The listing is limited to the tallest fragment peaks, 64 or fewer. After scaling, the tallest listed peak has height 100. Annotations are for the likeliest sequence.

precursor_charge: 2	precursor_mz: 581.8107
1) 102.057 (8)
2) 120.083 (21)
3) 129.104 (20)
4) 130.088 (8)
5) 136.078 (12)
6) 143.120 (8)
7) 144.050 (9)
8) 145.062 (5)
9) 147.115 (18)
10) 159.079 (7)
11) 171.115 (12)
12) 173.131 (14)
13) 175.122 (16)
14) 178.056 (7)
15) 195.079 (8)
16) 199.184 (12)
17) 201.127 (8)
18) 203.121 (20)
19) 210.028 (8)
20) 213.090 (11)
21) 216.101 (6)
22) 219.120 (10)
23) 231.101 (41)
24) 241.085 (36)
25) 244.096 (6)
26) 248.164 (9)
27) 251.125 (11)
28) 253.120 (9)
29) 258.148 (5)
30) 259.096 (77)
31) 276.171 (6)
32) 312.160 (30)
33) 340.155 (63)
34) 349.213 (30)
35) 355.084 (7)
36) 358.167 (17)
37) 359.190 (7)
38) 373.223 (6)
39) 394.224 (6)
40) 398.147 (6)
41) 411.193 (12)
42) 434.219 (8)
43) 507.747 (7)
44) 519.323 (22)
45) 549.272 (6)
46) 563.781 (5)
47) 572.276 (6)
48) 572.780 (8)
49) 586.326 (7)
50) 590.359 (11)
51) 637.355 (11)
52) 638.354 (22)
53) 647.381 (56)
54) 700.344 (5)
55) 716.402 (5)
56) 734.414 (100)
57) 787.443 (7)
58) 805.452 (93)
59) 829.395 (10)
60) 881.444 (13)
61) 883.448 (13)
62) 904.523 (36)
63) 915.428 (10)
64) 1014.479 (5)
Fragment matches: 147.115 y(1); 248.164 y(2); 349.213 y(3); 519.323 y(5); 590.359 y(6); 647.381 y(7); 734.414 y(8); 805.452 y(9); 904.523 y(10); 259.096 b(2); 358.167 b(3); 129.104 y(1)-H2O; 130.088 y(1)-NH3; 716.402 y(8)-H2O; 787.443 y(9)-H2O; 394.224 y(9)-H2O²⁺; 241.085 b(2)-H2O; 340.155 b(3)-H2O; 411.193 b(4)-H2O; 102.057 a(1); 231.101 a(2); 143.120 int VA-CO; 145.062 int SG; 159.079 int AS; 171.115 int VA; 216.101 int ASG; 258.148 int VAS
Proposed peptide: EEVASGAGITTK - 99%
PTMs: none | Elemental formula: C48H83N13O20 | Calculated monoisotopic mass: 1161.5877 Da | Error: +16.4 ppm | Matched intensity: 65% | Bonds covered: 9 of 11 | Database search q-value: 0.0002 | Taxon: Carnobacterium maltaromaticum | Neutral mass: 1161.607 Da | Stretches of unproven order: G8-I9

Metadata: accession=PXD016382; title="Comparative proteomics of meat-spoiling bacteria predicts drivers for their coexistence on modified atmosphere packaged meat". The sample: material: bacterial cells; medium: meat simulation medium; time: exponential growth phase. The digestion used trypsin. Spectra were recorded on Q Exactive HF-X using HCD fragmentation.